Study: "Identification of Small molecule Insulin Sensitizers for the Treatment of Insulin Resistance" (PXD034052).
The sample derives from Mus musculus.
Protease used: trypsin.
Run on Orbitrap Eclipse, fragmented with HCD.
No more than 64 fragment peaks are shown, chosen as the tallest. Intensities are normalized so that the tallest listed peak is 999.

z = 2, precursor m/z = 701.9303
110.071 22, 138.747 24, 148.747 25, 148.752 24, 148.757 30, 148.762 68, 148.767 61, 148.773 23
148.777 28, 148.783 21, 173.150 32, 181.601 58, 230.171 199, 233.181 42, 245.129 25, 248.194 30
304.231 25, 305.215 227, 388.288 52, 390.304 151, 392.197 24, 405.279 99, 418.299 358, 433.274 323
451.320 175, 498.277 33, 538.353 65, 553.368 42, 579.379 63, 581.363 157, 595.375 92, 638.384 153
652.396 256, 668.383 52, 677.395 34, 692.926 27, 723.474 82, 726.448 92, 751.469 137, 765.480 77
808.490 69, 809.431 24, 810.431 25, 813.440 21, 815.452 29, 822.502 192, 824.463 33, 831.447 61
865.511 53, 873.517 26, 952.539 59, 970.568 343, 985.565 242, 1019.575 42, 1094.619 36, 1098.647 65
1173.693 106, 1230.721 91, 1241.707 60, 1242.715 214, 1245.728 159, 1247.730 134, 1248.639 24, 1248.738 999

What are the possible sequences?
[TMTpro]-LYGLGGSK[TMTpro]
Confidence in the match: 0.99

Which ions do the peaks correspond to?
ion	m/z
intact tag	305.215
a1	390.304
b1	418.299
y1	451.320
y2	538.353
a2	553.368
b2	581.363
y3	595.375
b3	638.384
y4	652.396
prec-H2O²⁺	692.926
a4	723.474
b4	751.469
y5	765.480
b5	808.490
y6	822.502
b6	865.511
b7	952.539
y7	985.565